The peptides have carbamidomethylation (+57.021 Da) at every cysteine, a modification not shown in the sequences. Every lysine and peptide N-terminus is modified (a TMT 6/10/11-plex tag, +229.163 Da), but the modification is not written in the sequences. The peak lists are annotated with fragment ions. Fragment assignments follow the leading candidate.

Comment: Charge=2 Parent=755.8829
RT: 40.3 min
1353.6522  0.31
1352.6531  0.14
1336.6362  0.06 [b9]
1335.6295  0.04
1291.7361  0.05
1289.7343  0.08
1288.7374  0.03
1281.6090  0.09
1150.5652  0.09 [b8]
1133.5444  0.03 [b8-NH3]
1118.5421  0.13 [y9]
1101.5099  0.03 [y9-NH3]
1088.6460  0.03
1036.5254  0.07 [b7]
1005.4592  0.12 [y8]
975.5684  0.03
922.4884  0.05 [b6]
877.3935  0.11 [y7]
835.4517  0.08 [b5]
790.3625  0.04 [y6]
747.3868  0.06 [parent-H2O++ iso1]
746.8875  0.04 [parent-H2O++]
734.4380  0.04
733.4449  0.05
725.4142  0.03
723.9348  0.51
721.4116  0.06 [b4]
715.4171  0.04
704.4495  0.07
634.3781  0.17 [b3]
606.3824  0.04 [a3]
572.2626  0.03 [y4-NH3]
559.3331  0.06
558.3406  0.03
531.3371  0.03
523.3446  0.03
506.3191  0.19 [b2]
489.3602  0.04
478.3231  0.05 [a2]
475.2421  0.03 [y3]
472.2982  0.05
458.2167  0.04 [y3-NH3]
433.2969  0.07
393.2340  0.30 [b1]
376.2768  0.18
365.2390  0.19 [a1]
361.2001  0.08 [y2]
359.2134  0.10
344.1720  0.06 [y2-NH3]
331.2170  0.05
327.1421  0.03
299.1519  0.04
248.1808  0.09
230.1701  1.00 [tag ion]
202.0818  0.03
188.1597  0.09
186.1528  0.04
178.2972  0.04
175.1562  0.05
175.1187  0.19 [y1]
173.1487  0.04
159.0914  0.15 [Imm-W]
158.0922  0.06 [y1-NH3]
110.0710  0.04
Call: YLQSNSNNWR 99%
Modifications: only the fixed ones | Molecular formula: C63[13C]4H100N19[15N]O20 | Calculated mass: 1509.7527 Da | Precursor error: -1.0 ppm | Matched intensity: 57% | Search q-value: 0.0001 | Precursor neutral mass: 1509.751 Da | Order not shown by the fragments: none

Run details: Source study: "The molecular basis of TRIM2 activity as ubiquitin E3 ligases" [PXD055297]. Organisms in this study: Homo sapiens and Mus musculus. The study identifies ubiquitination substrates of the E3 ligase TRIM2 with ubiquitin-specific proximity labelling and TMT proteomics in transfected HEK293-T cells, maps TMEM106B ubiquitination sites and interactors, and profiles the full proteome of wild type versus TRIM2/TRIM3 double knockout mouse stem cell-derived neurons. Sample conditions: method: TMT isobaric labelling, high pH reversed-phase fractionation, nanoLC-MS/MS DDA; fraction: fraction 11. Proteolysis was carried out with trypsin. The fragments were produced by HCD.